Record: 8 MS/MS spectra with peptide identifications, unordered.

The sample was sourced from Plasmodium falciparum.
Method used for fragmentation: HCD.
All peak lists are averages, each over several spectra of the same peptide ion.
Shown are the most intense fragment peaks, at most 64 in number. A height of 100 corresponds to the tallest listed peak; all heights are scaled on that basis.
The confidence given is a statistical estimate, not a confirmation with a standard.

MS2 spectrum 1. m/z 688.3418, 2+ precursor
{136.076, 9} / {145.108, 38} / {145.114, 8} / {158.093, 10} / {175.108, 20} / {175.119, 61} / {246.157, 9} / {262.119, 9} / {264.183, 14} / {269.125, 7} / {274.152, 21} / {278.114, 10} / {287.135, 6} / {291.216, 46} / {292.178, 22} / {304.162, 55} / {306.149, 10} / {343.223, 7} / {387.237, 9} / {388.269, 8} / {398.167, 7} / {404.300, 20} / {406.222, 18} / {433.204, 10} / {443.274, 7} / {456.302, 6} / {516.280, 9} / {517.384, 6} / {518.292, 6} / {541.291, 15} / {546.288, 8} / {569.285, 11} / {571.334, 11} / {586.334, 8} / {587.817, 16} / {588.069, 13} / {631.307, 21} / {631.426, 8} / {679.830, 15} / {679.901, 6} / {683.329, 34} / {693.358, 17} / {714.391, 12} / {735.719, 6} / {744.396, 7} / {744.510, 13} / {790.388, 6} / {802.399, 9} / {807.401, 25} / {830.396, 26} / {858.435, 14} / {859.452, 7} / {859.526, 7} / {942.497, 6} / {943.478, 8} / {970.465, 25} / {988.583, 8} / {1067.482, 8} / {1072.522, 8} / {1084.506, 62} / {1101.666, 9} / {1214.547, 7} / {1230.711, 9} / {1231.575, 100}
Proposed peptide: (itraq4)-FNYNFIEER - firm, 99%
Monoisotopic mass: 1374.6690 Da; Residues the ladder does not order: none
Explained peaks: 1084.506 [y8+], 175.119 [y1+], 304.162 [y2+], 145.108 [cleaved tag], 683.329 [b4+], 830.396 [b5+], 807.401 [y6+], 970.465 [y7+], 292.178 [b1+], 406.222 [b2+], 693.358 [y5+], 679.830 [prec-NH3++], 541.291 [a3+], 264.183 [a1+], 569.285 [b3+], 433.204 [y3+], 158.093 [y1-NH3+], 278.114 [NY internal], 136.076 [imm Y], 802.399 [a5+], 262.119 [NF internal], 546.288 [y4+], 1072.522 [b7+], 943.478 [b6+], 1067.482 [y8-NH3+], 287.135 [y2-NH3+]

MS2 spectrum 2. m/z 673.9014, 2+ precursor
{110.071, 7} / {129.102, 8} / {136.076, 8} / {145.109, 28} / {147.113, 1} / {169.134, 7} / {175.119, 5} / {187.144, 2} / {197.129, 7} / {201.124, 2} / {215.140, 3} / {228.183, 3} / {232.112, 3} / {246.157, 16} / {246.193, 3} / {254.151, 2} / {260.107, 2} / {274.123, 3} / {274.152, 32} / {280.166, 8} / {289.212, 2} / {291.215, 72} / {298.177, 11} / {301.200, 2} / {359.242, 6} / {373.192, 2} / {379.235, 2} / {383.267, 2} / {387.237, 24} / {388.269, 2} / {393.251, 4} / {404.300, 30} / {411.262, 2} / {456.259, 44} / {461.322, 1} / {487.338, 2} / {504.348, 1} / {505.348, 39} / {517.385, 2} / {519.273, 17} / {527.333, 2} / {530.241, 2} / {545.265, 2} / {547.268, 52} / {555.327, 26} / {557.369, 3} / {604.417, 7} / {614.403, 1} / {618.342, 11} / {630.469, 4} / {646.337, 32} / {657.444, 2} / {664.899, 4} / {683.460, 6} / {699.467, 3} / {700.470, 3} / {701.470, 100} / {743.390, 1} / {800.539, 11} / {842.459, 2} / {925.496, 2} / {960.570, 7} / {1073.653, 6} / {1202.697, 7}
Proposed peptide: (itraq4)-ELC(cam)VPVTIK(itraq4) - firm, 99%
Monoisotopic mass: 1345.7883 Da; Residues the ladder does not order: none
Explained peaks: 701.470 [y5+], 291.215 [y1+], 547.268 [b3+], 505.348 [y3+], 274.152 [b1+], 646.337 [b4+], 404.300 [y2+], 145.109 [cleaved tag], 387.237 [b2+], 519.273 [a3+], 246.157 [a1+], 618.342 [a4+], 800.539 [y6+], 298.177 [PVT internal], 280.166 [PVT-H2O internal], 960.570 [y7+], 197.129 [VP internal], 169.134 [VP-CO internal], 604.417 [y4+], 359.242 [a2+], 1073.653 [y8+], 683.460 [y5-H2O+], 664.899 [prec-H2O++], 274.123 [LC(cam) internal], 215.140 [TI internal], 232.112 [C(cam)V-CO internal], 842.459 [b6+], 187.144 [TI-CO internal], 260.107 [C(cam)V internal], 201.124 [VT internal], 925.496 [b7-H2O+], 411.262 [PVTI internal], 487.338 [y3-H2O+], 373.192 [LC(cam)V internal], 743.390 [b5+]

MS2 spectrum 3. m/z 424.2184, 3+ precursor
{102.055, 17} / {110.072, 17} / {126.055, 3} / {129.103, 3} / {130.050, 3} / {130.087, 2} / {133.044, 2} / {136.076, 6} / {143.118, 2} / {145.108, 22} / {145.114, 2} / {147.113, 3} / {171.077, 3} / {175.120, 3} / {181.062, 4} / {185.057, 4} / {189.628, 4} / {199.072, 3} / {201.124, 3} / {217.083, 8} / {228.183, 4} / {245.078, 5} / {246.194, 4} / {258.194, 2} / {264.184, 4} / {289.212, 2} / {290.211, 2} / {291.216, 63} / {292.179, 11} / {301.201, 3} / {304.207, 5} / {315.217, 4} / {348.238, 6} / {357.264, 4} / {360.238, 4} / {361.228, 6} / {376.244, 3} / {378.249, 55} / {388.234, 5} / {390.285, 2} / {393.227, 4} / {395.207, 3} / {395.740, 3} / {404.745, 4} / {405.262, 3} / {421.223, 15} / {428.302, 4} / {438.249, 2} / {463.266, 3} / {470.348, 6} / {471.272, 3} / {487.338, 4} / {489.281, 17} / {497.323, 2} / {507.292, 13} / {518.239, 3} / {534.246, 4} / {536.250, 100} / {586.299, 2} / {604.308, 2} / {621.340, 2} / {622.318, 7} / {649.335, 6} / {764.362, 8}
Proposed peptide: (itraq4)-FEDIDESK(itraq4) - firm, 99%
Monoisotopic mass: 1269.6332 Da; Residues the ladder does not order: none
Explained peaks: 536.250 [b3+], 291.216 [y1+], 378.249 [y2+], 145.108 [cleaved tag], 102.055 [imm E], 489.281 [y3-H2O+], 421.223 [b2+], 507.292 [y3+], 292.179 [b1+], 764.362 [b5+], 217.083 [ES internal], 622.318 [y4+], 649.335 [b4+], 245.078 [ED internal], 264.184 [a1+], 360.238 [y2-H2O+], 393.227 [a2+], 189.628 [y2++], 199.072 [ES-H2O internal], 518.239 [b3-H2O+], 604.308 [y4-H2O+], 621.340 [a4+]

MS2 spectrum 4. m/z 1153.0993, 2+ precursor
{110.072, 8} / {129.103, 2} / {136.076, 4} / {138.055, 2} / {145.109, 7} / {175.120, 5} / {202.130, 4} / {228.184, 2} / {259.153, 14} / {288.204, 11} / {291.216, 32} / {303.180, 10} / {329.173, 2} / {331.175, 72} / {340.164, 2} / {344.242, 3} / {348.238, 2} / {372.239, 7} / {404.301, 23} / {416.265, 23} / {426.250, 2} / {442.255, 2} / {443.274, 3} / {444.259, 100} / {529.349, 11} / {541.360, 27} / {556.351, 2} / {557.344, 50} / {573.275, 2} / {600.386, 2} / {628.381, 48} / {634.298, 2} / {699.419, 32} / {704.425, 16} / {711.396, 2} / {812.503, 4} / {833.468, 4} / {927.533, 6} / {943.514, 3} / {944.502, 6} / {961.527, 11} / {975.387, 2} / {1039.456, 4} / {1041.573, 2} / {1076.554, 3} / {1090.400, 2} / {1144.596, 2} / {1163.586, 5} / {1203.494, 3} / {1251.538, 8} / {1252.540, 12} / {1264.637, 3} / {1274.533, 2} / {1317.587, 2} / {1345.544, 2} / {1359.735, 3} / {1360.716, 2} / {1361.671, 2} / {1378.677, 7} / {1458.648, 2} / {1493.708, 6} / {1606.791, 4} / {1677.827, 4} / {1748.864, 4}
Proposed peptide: (itraq4)-GEIIAALDNTSDQEYHIK(itraq4) - firm, 99%
Monoisotopic mass: 2304.1841 Da; Residues the ladder does not order: none
Explained peaks: 444.259 [b3+], 331.175 [b2+], 557.344 [b4+], 628.381 [b5+], 699.419 [b6+], 291.216 [y1+], 541.360 [y3+], 416.265 [a3+], 404.301 [y2+], 704.425 [y4+], 529.349 [a4+], 961.527 [y6+], 303.180 [a2+], 110.072 [imm H], 1378.677 [y10+], 145.109 [cleaved tag], 927.533 [b8+], 944.502 [y6-NH3+], 1493.708 [y11+], 1163.586 [y8+], 202.130 [b1+], 812.503 [b7+], 1748.864 [y14+], 1606.791 [y12+], 136.076 [imm Y], 1677.827 [y13+], 833.468 [y5+], 1264.637 [y9+], 1076.554 [y7+], 943.514 [y6-H2O+], 1041.573 [b9+], 1144.596 [prec-NH3++], 426.250 [b3-H2O+], 600.386 [a5+]

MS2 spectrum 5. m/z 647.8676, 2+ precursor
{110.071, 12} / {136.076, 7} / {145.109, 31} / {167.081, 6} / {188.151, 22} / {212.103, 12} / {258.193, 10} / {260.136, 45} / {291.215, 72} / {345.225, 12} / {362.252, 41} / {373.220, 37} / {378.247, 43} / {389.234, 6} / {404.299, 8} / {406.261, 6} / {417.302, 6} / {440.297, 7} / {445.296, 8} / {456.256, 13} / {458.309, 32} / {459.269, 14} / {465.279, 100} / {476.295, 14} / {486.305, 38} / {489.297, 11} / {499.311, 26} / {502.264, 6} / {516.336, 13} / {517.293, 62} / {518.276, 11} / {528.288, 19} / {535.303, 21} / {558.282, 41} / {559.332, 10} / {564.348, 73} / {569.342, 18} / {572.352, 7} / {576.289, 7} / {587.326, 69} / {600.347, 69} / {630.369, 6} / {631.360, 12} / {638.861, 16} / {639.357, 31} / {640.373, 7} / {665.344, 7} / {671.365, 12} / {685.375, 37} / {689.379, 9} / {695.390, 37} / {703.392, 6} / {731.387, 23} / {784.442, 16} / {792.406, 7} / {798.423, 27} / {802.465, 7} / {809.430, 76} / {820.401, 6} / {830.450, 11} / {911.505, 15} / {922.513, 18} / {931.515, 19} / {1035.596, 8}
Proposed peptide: (itraq4)-DLINMVSSK(itraq4) - firm, 99%
Monoisotopic mass: 1293.7206 Da; Residues the ladder does not order: none
Explained peaks: 465.279 [y3+], 809.430 [y6+], 564.348 [y4+], 291.215 [y1+], 600.347 [b4+], 260.136 [b1+], 378.247 [y2+], 486.305 [b3+], 373.220 [b2+], 695.390 [y5+], 458.309 [a3+], 145.109 [cleaved tag], 639.357 [prec-NH3++], 731.387 [b5+], 922.513 [y7+], 638.861 [prec-H2O++], 345.225 [a2+], 830.450 [b6+], 1035.596 [y8+], 802.465 [a6+], 572.352 [a4+], 792.406 [y6-NH3+], 703.392 [a5+]

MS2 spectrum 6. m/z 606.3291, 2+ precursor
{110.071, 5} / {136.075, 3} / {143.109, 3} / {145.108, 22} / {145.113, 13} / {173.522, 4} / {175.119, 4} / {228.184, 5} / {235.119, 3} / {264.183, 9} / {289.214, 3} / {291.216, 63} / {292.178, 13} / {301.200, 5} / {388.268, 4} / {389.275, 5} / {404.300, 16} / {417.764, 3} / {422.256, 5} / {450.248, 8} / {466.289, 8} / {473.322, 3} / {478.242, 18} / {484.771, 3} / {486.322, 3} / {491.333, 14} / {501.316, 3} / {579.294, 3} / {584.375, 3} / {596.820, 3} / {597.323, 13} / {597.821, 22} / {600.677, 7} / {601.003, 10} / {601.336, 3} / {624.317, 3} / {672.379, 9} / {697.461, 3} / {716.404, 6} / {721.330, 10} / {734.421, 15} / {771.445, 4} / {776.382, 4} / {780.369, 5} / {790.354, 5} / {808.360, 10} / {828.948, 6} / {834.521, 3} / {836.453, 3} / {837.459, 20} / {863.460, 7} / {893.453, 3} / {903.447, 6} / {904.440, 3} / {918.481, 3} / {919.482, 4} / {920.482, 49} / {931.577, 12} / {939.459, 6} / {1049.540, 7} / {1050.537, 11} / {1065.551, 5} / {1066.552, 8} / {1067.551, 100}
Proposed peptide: (itraq4)-FGEENSLK(itraq4) - firm, 99%
Monoisotopic mass: 1210.6437 Da; From protein: Surface protein P113 (P113, Q8ILP3); Residues the ladder does not order: E4-N5
Explained peaks: 291.216 [y1+], 920.482 [y7+], 145.108 [cleaved tag], 597.821 [prec-NH3++], 478.242 [b3+], 404.300 [y2+], 734.421 [y5+], 491.333 [y3+], 597.323 [prec-H2O++], 292.178 [b1+], 721.330 [b5+], 808.360 [b6+], 264.183 [a1+], 450.248 [a3+], 863.460 [y6+], 716.404 [y5-H2O+], 790.354 [b6-H2O+], 780.369 [a6+], 473.322 [y3-H2O+]

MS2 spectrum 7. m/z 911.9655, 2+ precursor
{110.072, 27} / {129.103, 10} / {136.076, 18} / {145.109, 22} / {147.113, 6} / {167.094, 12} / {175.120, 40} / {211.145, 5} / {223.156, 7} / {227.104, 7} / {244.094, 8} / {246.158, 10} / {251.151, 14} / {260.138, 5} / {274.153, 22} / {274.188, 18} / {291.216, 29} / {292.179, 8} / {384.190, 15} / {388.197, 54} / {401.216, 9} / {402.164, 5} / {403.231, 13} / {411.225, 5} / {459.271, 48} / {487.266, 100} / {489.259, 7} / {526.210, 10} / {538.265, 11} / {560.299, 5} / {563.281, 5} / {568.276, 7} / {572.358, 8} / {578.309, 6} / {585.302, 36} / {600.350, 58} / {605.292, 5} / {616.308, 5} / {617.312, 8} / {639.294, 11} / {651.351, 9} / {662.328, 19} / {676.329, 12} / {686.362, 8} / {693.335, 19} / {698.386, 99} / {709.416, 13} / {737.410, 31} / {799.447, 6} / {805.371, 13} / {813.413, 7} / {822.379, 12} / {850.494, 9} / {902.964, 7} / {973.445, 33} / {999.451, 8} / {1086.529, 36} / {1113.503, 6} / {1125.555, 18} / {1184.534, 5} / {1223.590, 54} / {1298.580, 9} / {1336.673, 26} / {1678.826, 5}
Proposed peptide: (itraq4)-ENVLHIC(cam)DIPSPER - firm, 99%
Monoisotopic mass: 1821.9165 Da; Residues the ladder does not order: P10-S11, P12-E13
Explained peaks: 487.266 [b3+], 698.386 [y6+], 600.350 [b4+], 1223.590 [y10+], 388.197 [b2+], 459.271 [a3+], 175.120 [y1+], 1086.529 [y9+], 585.302 [y5+], 973.445 [y8+], 737.410 [b5+], 110.072 [imm H], 1336.673 [y11+], 145.109 [cleaved tag], 274.153 [b1+], 1125.555 [b8+], 384.190 [y3-NH3+], 251.151 [LH internal], 709.416 [a5+], 246.158 [a1+], 526.210 [HIC(cam)D internal], 850.494 [b6+], 401.216 [y3+], 572.358 [a4+], 568.276 [y5-NH3+], 902.964 [prec-H2O++], 227.104 [PE internal], 813.413 [y7+], 223.156 [LH-CO internal], 563.281 [b8++], 211.145 [IP internal]

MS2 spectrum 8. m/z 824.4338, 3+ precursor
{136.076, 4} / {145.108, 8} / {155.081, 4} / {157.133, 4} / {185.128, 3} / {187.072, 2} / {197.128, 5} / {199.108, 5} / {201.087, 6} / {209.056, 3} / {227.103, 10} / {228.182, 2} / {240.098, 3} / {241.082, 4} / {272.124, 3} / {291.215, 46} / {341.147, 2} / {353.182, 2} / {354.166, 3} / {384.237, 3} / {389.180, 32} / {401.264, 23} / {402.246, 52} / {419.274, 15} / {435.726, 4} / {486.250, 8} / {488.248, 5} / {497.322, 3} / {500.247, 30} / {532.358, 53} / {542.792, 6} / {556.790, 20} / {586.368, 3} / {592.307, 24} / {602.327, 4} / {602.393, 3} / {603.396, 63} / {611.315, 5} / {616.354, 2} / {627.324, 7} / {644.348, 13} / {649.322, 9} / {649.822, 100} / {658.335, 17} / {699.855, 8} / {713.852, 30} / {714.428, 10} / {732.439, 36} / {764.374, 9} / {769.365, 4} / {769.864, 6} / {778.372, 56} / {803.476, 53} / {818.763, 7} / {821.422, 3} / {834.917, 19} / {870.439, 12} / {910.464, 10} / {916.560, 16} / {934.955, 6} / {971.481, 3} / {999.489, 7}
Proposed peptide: (itraq4)-EDVRPEEIADQELAEALQK(itraq4) - firm, 99%
Monoisotopic mass: 2470.2795 Da; Residues the ladder does not order: E1-D2, P5-E6
Explained peaks: 649.822 [b10++], 603.396 [y4+], 778.372 [b12++], 532.358 [y3+], 803.476 [y6+], 291.215 [y1+], 732.439 [y5+], 389.180 [b2+], 713.852 [b11++], 500.247 [b7++], 592.307 [b9++], 401.264 [y2-H2O+], 556.790 [b8++], 834.917 [b13++], 916.560 [y7+], 419.274 [y2+], 644.348 [b4+], 870.439 [b6+], 714.428 [y5-H2O+], 227.103 [PE internal], 145.108 [cleaved tag], 999.489 [b7+], 627.324 [b4-NH3+], 818.763 [prec-NH3+++], 769.864 [b12-NH3++], 201.087 [AE internal], 934.955 [b15++], 199.108 [PE-CO internal], 488.248 [b3+], 435.726 [b6++], 769.365 [b12-H2O++], 157.133 [IA-CO internal], 971.481 [a7+], 185.128 [IA internal], 272.124 [AEA internal], 586.368 [y4-NH3+], 616.354 [a4+], 187.072 [AD internal]